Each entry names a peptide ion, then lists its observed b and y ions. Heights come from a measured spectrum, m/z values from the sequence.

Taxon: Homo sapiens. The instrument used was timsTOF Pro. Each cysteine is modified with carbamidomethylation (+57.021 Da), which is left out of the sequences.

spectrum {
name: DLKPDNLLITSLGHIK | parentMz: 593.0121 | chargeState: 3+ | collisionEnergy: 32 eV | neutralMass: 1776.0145
Product m/z    Relative         Ion
    654.393          61          y6
    755.441          51          y7
    796.420         100          b7
    868.525          84          y8
    909.504          66          b8
   1022.588          64          b9
   1210.668          46         b11
}

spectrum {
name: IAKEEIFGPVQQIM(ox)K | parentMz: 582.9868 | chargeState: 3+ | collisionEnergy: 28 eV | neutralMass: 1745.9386
Product m/z    Relative         Ion
    535.291         100          y4
    571.309          21          b5
    663.349          57          y5
    684.393          86          b6
    762.418          96          y6
    781.916          31       y13²⁺
    831.461          75          b7
    859.471          13          y7
    888.483          88          b8
    916.492          64          y8
   1063.560          89          y9
   1084.604          81         b10
}

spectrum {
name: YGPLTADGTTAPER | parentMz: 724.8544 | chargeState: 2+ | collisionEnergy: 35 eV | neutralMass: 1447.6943
Product m/z    Relative         Ion
    318.145          79          b3
    401.214          98          y3
    431.229          71          b4
    472.251          70          y4
    573.299          71          y5
    674.347          73          y6
    718.341          57          b7
    731.368          78          y7
    846.395          75          y8
    917.432          75          y9
   1018.480          74         y10
   1048.495          55         b11
   1131.564         100         y11
}

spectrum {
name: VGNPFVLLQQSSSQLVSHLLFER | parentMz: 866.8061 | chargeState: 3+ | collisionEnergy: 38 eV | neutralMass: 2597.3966
Product m/z    Relative         Ion
    451.230          51          y3
    515.261         100          b5
    751.902          16       y13²⁺
    840.498          14          b8
    901.489          67          y7
    936.502           6       y16²⁺
    968.556          45          b9
    993.044          60       y17²⁺
   1042.579          44       y18²⁺
   1164.639          72       y20²⁺
}